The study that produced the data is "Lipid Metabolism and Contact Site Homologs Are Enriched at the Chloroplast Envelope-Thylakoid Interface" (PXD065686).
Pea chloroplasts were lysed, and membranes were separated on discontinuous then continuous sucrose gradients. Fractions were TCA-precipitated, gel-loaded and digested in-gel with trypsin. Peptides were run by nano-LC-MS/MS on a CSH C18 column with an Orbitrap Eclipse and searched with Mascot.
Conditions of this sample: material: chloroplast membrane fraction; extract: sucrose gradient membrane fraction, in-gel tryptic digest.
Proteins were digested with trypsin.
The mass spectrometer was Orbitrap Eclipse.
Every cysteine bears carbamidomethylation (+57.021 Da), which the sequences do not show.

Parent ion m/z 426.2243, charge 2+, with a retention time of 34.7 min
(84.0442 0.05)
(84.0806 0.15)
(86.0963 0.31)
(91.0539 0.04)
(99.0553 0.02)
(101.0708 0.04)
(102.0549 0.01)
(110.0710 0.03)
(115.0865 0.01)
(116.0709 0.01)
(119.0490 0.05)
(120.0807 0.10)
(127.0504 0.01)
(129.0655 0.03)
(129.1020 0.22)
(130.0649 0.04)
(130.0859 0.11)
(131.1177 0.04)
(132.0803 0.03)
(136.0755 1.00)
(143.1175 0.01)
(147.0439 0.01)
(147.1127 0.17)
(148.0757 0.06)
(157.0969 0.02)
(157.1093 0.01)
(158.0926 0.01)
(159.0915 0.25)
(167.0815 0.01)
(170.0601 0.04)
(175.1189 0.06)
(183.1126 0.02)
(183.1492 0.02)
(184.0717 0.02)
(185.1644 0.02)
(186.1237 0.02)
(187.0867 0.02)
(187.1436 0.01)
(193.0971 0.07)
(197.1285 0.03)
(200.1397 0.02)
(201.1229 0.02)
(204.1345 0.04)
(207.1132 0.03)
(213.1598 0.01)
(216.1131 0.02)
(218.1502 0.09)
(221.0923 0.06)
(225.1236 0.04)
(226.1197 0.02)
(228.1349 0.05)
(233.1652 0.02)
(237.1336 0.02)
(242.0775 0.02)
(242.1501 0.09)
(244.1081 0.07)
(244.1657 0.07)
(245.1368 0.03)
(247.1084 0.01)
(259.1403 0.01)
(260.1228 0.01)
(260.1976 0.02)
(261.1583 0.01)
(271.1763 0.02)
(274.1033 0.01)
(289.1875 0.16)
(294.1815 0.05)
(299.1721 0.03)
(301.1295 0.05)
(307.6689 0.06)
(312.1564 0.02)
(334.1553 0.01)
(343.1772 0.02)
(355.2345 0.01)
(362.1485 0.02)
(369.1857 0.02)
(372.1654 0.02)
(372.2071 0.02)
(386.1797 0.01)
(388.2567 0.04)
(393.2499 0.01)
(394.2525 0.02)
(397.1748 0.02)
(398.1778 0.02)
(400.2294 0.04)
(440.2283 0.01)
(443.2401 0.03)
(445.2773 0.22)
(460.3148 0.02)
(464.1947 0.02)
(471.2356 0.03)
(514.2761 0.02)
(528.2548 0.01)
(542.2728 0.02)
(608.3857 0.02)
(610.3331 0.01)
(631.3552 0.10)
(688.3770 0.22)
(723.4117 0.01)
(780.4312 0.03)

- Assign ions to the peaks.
  147.11 y(1)
218.15 y(2)
289.19 y(3)
388.26 y(4)
445.28 y(5)
631.36 y(6)
688.38 y(7)
221.09 b(2)
464.19 b(4)
129.10 y(1)-H2O
130.09 y(1)-NH3
200.14 y(2)-H2O
201.12 y(2)-NH3
271.18 y(3)-H2O
307.67 y(6)-NH3^2
193.10 a(2)
157.10 internal GV
216.11 internal GW-CO
228.13 internal GVA
242.15 internal VAA
244.11 internal GW
299.17 internal GVAA
301.13 internal GWG
343.18 internal WGV
84.08 K-NH3 immonium
136.08 Y immonium
159.09 W immonium

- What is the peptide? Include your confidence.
  - YGWGVAAK	99%

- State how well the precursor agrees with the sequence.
  Computed m/z 426.2241, giving +0.4 ppm error.

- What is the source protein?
  ADP,ATP carrier protein (KIW84_058264, A0A9D5AM61, Pisum sativum), residues 426 to 433 (shared; other genes: 2).

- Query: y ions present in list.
  y1, y2, y3, y4, y5, y6 and y7.

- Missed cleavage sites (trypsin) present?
  Count: 0.